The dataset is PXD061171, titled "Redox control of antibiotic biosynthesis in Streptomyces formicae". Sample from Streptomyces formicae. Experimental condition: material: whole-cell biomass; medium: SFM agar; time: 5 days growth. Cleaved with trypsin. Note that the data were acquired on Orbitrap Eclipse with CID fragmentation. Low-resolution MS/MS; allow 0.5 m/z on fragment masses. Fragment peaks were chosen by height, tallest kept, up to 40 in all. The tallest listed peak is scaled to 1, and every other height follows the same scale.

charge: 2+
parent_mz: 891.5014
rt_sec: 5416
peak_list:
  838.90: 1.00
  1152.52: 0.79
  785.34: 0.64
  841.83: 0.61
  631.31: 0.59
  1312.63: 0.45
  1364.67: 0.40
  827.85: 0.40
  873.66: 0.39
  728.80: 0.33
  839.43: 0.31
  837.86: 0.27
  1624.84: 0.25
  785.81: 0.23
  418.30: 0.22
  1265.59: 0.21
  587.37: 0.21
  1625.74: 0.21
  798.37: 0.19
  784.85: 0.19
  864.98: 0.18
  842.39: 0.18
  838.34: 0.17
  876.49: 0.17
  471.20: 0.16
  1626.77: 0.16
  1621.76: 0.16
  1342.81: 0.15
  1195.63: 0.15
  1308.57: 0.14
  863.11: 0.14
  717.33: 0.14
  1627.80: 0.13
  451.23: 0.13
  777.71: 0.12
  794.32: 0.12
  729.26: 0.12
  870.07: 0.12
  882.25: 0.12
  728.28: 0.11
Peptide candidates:
- [+304.2071]-IVFLESSDEALVR [90%]
Modified residues: a TMTpro tag on the N-terminus | Formula: C74[13C]7H133N17[15N]2O25 | Precursor error: -0.7 ppm | Matched intensity: 15% | Cleavages seen: 5 of 12 | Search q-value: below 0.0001 | Residues whose order the peaks leave open: F3-L4, S6-D8, E9-R13
Ion assignments: 587.37 = y(5); 876.49 = y(8); 1265.59 = y(11); 1364.67 = y(12); 418.30 = b(1); 777.71 = b(4); 1195.63 = b(8); 882.25 = parent-H2O 2+